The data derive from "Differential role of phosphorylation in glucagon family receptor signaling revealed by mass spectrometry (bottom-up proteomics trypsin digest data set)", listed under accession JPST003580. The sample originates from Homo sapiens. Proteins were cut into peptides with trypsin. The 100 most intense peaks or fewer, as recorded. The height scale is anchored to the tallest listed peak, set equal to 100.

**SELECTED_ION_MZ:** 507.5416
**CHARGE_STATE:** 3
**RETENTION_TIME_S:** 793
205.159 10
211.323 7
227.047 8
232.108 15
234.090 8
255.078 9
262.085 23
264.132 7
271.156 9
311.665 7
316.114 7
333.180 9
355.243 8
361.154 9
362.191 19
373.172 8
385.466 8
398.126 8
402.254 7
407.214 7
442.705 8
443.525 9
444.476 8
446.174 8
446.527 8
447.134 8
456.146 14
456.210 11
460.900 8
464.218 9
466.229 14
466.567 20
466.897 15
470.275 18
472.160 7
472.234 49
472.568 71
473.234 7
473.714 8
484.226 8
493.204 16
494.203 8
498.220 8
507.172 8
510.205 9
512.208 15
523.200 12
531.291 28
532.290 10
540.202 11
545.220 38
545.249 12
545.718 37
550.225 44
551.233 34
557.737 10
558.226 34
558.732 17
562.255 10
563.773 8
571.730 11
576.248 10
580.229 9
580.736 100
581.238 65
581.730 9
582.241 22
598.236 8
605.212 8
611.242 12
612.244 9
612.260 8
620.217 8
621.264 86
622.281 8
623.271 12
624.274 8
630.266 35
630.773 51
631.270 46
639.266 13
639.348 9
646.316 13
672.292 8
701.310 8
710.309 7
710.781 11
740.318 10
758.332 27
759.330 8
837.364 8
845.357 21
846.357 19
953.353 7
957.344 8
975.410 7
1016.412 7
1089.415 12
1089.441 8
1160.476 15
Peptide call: TC[Carbamidomethyl]VADESHAGC[Carbamidomethyl]E[Carbamidomethyl]K
Confidence: 70%
Measured neutral mass: 1519.603 Da
Annotated peaks: 234.09 is a2; 262.09 is b2; 316.11 is internal ADE; 333.18 is y2; 361.15 is b3; 446.17 is internal C[Carbamidomethyl]VAD; 493.20 is y3; 494.20 is y3+i; 545.22 is y9^2; 545.72 is y9^2+i; 550.23 is y4; 551.23 is y4+i; 571.73 is y10-H2O^2; 580.74 is y10^2; 581.24 is y10^2+i; 621.26 is y5; 630.27 is y11^2; 630.77 is y11^2+i; 631.27 is y11^2+2i; 740.32 is y6-H2O; 758.33 is y6; 759.33 is y6+i; 845.36 is y7; 846.36 is y7+i; 1089.42 is y9; 1160.48 is y10